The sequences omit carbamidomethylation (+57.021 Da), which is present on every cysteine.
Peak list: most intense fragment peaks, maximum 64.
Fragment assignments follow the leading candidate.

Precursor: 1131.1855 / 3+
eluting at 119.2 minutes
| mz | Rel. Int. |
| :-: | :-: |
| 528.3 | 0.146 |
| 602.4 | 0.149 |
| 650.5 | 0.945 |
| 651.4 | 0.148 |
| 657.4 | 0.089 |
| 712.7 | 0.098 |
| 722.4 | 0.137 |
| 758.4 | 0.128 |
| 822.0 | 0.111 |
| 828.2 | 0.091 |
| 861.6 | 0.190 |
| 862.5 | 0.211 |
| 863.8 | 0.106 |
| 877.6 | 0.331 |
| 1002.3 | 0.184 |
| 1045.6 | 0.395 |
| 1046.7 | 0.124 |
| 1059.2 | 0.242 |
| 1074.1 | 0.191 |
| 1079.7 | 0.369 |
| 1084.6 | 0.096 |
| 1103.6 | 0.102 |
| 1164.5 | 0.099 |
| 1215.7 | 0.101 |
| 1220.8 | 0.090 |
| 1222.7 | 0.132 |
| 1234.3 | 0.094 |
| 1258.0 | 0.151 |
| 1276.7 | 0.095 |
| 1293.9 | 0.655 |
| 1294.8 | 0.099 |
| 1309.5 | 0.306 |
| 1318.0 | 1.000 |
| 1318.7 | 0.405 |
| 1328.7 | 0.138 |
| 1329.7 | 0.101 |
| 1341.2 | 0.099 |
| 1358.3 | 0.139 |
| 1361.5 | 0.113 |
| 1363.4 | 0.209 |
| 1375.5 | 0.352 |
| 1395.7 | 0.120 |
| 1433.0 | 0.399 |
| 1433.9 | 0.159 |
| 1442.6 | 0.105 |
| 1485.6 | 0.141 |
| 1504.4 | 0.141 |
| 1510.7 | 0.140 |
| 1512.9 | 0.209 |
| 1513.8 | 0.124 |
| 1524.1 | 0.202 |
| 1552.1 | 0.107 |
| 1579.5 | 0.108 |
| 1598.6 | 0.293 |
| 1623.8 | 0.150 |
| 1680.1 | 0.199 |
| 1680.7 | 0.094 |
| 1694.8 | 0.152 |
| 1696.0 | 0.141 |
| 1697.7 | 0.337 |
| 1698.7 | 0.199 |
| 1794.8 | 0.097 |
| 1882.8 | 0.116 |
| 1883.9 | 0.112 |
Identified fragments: 650.5 -> y5, 877.6 -> y7 +NL, 1395.7 -> y11, 1510.7 -> y12 +D, 1623.8 -> y13 +I, 1694.8 -> y14 +A, 1318.0 -> y23 2+, 1375.5 -> y24 2+ +D, 1433.0 -> y25 2+ +D, 1512.9 -> y26 2+ +C, 528.3 -> b4, 758.4 -> b6 +DD, 1485.6 -> b13, 1598.6 -> b14 +L, 1697.7 -> b15 +V, 1258.0 -> b22 2+, 1215.7 -> y10-NH3, 1680.7 -> b15-NH3, 1504.4 -> b26-H2O 2+ or y26-NH3 2+, 651.4 -> y5 isotope, 1696.0 -> y14 isotope, 1698.7 -> b15 isotope
Ranked matches:
1. [Formyl]-QPNCDDPETEEAALVAIDYINQNLPWGYK (prob. 0.35)
2. anything else (prob. 0.65)

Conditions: The sample was taken from Homo sapiens. The sample: material: blood plasma, immunodepleted of 14 abundant proteins. Proteolytic enzyme: trypsin. The mass spectrometer used was LTQ Orbitrap Elite, with CID as the fragmentation method. Fragment m/z values are accurate only to about 0.5.